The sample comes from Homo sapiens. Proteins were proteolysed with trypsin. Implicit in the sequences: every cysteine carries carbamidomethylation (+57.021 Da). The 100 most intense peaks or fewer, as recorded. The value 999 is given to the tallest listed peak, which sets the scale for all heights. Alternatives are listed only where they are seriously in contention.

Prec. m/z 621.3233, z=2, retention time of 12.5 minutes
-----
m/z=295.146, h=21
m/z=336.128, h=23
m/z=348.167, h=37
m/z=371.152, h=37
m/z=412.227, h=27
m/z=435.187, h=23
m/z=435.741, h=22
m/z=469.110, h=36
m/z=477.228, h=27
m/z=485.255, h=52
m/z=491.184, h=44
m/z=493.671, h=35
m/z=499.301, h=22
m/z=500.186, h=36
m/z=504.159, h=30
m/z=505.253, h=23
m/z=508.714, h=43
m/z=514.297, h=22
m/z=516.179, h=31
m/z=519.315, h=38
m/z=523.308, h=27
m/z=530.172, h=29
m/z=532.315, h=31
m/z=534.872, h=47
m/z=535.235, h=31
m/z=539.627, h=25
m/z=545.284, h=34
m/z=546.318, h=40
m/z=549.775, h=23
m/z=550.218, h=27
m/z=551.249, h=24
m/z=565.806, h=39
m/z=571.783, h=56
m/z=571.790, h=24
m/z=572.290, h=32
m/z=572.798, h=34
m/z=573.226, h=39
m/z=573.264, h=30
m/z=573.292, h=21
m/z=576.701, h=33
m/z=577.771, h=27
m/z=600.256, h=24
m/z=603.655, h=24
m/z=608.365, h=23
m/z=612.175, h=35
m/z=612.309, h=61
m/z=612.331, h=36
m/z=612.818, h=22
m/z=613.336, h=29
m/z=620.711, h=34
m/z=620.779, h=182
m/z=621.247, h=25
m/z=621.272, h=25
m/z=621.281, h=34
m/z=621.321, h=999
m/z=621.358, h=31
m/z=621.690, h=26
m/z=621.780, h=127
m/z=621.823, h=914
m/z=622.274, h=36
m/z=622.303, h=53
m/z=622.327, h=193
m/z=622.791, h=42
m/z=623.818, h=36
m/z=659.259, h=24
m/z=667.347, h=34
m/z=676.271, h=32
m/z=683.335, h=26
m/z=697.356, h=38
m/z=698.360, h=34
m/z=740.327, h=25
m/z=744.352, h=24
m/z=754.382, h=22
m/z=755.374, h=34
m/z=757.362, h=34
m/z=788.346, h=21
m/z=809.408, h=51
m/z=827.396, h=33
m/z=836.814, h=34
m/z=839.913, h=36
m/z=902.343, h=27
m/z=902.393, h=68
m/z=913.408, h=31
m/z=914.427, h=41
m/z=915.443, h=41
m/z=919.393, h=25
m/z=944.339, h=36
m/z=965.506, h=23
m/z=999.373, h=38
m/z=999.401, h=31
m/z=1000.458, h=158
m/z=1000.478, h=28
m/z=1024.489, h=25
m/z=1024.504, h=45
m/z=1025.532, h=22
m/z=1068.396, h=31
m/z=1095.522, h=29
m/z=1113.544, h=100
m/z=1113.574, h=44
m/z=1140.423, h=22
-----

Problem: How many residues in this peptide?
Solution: Length: 11 residues.

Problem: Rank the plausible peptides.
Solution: {"KLSSETYSQAK": "firm"}

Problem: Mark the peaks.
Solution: 621.321 parent(2+), 1000.458 y9, 1113.544 y10, 612.309 parent-H2O(2+), 809.408 b7, 697.356 y6, 545.284 b5, 698.360 y6 M+1, 913.408 y8, 1095.522 b10, 1024.489 b9